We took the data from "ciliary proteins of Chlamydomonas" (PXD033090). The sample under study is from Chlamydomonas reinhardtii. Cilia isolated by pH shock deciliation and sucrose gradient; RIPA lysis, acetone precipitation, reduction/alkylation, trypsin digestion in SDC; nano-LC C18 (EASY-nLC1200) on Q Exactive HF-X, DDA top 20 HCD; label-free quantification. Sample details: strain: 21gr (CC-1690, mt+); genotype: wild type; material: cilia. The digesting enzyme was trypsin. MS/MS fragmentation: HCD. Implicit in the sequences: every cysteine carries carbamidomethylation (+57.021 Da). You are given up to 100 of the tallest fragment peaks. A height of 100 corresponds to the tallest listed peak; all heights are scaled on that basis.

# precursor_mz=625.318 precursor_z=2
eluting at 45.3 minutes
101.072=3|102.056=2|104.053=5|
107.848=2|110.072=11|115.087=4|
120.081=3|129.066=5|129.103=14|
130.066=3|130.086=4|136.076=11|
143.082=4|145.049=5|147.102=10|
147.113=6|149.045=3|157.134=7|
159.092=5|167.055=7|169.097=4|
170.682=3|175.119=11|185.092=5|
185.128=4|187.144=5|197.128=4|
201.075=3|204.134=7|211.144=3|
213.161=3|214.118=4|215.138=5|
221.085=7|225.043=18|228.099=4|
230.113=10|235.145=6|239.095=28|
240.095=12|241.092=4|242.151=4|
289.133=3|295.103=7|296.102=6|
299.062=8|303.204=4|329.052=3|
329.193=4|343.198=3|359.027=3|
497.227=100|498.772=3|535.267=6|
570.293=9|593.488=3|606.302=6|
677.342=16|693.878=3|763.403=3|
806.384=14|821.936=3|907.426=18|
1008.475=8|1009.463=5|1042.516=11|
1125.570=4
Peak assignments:
175.119,y1 +R
535.267,y5
606.302,y6 +A
677.342,y7 +A
806.384,y8 +E
907.426,y9 +T
1008.475,y10 +T
129.066,b2 +GA
242.151,b3 +L
343.198,b4 +T
289.133,y2-NH3
101.072,a2
102.056,immonium E
104.053,immonium M
Potential peptides:
- GALTTEAASAAMR	99%
Modified residues: none
Calculated monoisotopic mass: 1248.6132 Da
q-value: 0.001
Observed mass: 1248.621 Da